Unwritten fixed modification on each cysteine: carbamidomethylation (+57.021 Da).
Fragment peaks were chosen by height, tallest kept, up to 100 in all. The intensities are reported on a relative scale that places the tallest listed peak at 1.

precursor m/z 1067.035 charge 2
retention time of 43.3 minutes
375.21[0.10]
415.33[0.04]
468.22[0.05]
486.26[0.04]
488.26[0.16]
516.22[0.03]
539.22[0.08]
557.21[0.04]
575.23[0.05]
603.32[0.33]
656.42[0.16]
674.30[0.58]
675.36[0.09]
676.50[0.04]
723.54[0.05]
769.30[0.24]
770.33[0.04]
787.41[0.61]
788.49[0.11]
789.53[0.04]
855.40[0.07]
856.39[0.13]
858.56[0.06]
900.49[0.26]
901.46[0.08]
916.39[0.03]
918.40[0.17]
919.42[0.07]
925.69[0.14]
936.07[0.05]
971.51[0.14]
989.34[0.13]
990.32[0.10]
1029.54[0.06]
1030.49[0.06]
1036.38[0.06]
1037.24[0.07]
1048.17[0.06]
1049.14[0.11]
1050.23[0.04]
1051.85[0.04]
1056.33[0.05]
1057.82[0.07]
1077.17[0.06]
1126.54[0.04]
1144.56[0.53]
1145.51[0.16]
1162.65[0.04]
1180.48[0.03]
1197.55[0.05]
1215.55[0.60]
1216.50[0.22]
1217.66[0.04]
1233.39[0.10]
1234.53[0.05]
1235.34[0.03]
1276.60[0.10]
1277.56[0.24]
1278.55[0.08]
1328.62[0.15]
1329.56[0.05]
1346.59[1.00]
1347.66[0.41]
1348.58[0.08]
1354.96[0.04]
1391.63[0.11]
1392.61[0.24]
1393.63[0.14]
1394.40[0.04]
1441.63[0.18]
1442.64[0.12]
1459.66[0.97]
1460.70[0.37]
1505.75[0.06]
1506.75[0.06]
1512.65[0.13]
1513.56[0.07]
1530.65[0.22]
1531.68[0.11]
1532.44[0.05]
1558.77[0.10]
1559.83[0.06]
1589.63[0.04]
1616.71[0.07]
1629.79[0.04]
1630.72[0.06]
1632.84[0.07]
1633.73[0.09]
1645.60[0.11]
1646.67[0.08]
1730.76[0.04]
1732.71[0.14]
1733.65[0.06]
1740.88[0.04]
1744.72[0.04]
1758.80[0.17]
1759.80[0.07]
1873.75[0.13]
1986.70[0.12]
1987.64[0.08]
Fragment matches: y3 +DLK at 375.21, y4 +L at 488.26, y5 +D at 603.32, y7 +IA at 787.41, y8 +L at 900.49, y9 +E at 1029.54, y10 +D at 1144.56, y11 +A at 1215.55, y14 +VIM at 1558.77, y15 +A at 1629.79, b6 at 575.23, b9 +VIM at 918.40, b10 +A at 989.34, b12 +DE at 1233.39, b15 +LIA at 1530.65, b16 +D at 1645.60, b17 +L at 1758.80, b18 +D at 1873.75, y10-H2O at 1126.54, y11-H2O at 1197.55, b5-H2O at 486.26, b6-H2O at 557.21, b8-H2O at 769.30, b14-H2O at 1441.63, b15-H2O at 1512.65, b17-H2O at 1740.88, y6 or b7 at 674.30, y12-H2O or b13-H2O at 1328.62, y12 or b13 at 1346.59, y13 or b14 at 1459.66, y7 13C at 788.49, y8 13C at 901.46, b9 13C at 919.42, b10 13C at 990.32, y10 13C at 1145.51, y11 13C at 1216.50, b12 13C at 1234.53, b14-H2O 13C at 1442.64, b15-H2O 13C at 1513.56, b15 13C at 1531.68, y14 13C at 1559.83, b16 13C at 1646.67, b17 13C at 1759.80
Candidate sequences:
* SADETAVIMADELIADLDLK (confident, 99%)
PTMs: none
Elemental formula: C91H153N21O35S
Theoretical neutral mass: 2132.0559 Da
Bonds covered: 11 of 19
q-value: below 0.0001

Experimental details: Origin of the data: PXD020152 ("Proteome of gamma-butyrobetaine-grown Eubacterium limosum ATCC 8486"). The sample derives from Eubacterium limosum. Sample conditions: strain: ATCC 8486; genome: CP019962.1; material: cells; treatment: gamma-butyrobetaine as growth substrate; dose: 50 mM; medium: defined anaerobic low salt medium. Proteins were digested with trypsin. Spectra from Orbitrap Fusion. Fragment m/z values are accurate only to about 0.5.